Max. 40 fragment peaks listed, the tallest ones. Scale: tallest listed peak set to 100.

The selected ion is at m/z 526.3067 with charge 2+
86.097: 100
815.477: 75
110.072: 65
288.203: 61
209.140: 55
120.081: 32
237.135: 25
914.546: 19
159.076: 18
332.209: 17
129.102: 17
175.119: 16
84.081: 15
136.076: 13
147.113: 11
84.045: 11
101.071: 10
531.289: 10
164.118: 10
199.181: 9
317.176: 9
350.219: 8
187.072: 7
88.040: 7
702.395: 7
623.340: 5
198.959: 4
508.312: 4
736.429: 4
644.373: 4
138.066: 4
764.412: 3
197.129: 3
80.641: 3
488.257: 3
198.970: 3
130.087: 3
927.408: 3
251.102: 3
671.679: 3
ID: HVLIWDLR, firm
Theoretical neutral mass: 1050.5974 Da
Bond coverage: 5 of 7
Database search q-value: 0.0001
Organism: Schistosoma mansoni
Peak labels: 86.10 -> imm. L/I, 88.04 -> imm. D, 110.07 -> imm. H, 175.12 -> y1, 209.14 -> a2, 237.14 -> b2, 288.20 -> y2, 332.21 -> b3-H2O, 350.22 -> b3, 702.40 -> y5, 764.41 -> b6, 815.48 -> y6, 914.55 -> y7

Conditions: The sample derives from Schistosoma mansoni. The sample: material: esophageal fragment; time: adult, 45 days after mouse infection. The enzyme used for digestion was trypsin.